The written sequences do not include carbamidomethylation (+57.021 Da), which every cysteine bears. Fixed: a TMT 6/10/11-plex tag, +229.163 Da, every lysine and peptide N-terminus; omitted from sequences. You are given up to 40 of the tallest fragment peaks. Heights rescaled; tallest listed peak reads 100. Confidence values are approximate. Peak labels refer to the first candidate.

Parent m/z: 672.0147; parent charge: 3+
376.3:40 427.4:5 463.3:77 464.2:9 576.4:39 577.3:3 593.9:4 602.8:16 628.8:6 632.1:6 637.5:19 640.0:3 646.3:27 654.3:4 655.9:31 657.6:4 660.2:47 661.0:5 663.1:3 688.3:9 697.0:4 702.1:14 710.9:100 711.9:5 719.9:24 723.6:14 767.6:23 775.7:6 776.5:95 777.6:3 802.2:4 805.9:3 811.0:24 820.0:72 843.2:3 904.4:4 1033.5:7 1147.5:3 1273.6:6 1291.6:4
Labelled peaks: y1 +K 376.3, y2 +S 463.3, y3 +L 576.4, y4 +F 723.6, b4 688.3, b6 +SE 904.4, b7 +E 1033.5, b8 +N 1147.5, b9^2+ +G 602.8, b10 +S 1291.6, b10^2+ 646.3, b11^2+ +F 719.9, b12^2+ +L 776.5, b13^2+ +S 820.0, b9-18^2+ 593.9, b10-18 1273.6, b10-18^2+ 637.5, b11-18^2+ 710.9, b12-18^2+ 767.6, b13-18^2+ 811.0, y2 isotope 464.2, y3 isotope 577.3
Peptide: GICQSEENGSFLSK
P(correct): 99%
Elemental formula: C80[13C]8H142N20[15N]2O29S | Precursor error: -1.0 ppm | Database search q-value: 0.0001 | Observed mass: 2013.022 Da | Residues whose order the peaks leave open: G1-Q4, S5-E6

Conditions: The origin of the sample is Homo sapiens. Sample details: fraction: 5. The protein sample was treated with trypsin for digestion. Spectra from Orbitrap Fusion Lumos, fragmentation method CID. Fragment masses are of low resolution, good to about 0.5 m/z.